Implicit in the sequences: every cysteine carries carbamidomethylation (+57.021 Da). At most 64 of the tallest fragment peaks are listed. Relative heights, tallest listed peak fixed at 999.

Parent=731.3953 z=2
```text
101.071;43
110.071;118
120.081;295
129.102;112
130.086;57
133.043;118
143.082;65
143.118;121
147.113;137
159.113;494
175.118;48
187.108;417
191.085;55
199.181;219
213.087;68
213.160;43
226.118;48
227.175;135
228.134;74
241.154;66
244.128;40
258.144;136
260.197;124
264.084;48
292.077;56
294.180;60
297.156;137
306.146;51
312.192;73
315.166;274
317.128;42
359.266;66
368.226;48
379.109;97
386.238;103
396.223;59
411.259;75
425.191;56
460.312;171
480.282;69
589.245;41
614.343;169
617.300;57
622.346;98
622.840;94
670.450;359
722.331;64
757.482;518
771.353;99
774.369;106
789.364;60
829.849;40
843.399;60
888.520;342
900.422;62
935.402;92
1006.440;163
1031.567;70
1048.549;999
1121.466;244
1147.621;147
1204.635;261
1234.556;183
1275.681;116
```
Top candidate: SVAGVCMSPITVIK (high)
Formula: C63H112N16O19S2
Calculated mass: 1460.7731 Da
Precursor mass error: +2.0 ppm
Bond coverage: 11 of 13
Neutral mass: 1460.776 Da
Residues whose order the peaks leave open: S1-V2, P9-I10
Ion assignments:
| m/z | ion |
|---|---|
| 129.102 | y1-H2O+ |
| 130.086 | y1-NH3+ |
| 133.043 | imm(C(cam)) |
| 147.113 | y1+ |
| 159.113 | a2+ |
| 187.108 | b2+ |
| 213.160 | int VI |
| 228.134 | int VAG |
| 258.144 | b3+ |
| 260.197 | y2+ |
| 264.084 | int CM-CO |
| 292.077 | int CM |
| 294.180 | int PIT-H2O |
| 297.156 | b4-H2O+ |
| 312.192 | int PIT |
| 315.166 | b4+ |
| 317.128 | int GVC |
| 359.266 | y3+ |
| 379.109 | int CMS |
| 396.223 | b5-H2O+ |
| 411.259 | int PITV |
| 460.312 | y4+ |
| 670.450 | y6+ |
| 757.482 | y7+ |
| 888.520 | y8+ |
| 1048.549 | y9+ |
| 1147.621 | y10+ |
| 1204.635 | y11+ |
| 1275.681 | y12+ |

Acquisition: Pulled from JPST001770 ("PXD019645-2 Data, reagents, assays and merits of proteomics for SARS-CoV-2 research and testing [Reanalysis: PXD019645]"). Protein cleavage by trypsin. Note that the instrument was Orbitrap Fusion Lumos.